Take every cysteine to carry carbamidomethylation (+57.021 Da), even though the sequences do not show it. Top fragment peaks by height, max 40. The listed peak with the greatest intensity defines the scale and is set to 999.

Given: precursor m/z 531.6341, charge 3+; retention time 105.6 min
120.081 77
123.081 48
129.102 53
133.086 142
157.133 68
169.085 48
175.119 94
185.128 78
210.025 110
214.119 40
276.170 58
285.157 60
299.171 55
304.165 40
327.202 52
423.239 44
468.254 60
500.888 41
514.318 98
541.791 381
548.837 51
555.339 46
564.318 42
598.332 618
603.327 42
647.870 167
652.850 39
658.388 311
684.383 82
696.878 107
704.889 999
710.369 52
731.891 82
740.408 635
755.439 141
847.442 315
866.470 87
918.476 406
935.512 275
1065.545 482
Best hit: LANVLFAYELQRR (confident, 99%)
Mods: none
Chemical formula: C73H117N21O19
Monoisotopic mass: 1591.8835 Da
Precursor mass error: -1.9 ppm
Matched intensity: 81%
Bonds covered: 7 of 12
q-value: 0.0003
Protein match: Uncharacterized protein (CHLRE_16g685400v5, A8ISA5)
Protein positions: 172-184
Taxon: Chlamydomonas reinhardtii
Precursor neutral mass: 1591.880 Da
Order taken from the database: A7-R12
Fragment matches: {"y1 +R": 175.119, "y7": 935.512, "y7 2+": 468.254, "y8 2+ +F": 541.791, "y9 2+ +L": 598.332, "y10 2+ +V": 647.870, "y11 2+ +N": 704.889, "y12 2+ +A": 740.408, "b2 +LA": 185.128, "b3 +N": 299.171, "b6 +VLF": 658.388, "y4-NH3": 555.339, "y5-NH3": 684.383, "y6-NH3": 847.442, "y7-NH3": 918.476, "y8-NH3": 1065.545, "y12-NH3 2+": 731.891, "a2": 157.133, "internal-NV": 214.119, "internal-ANV": 285.157, "internal-NVL": 327.202, "Imm-F": 120.081}

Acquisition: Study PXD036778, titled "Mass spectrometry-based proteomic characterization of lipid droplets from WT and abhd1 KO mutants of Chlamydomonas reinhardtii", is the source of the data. Species of origin: Chlamydomonas reinhardtii. Sample details: material: isolated lipid droplets; treatment: nitrogen starvation; genotype: abhd1-1 knockout. Enzymatic digestion was performed using trypsin. Mass spectrometer used: Q Exactive HF.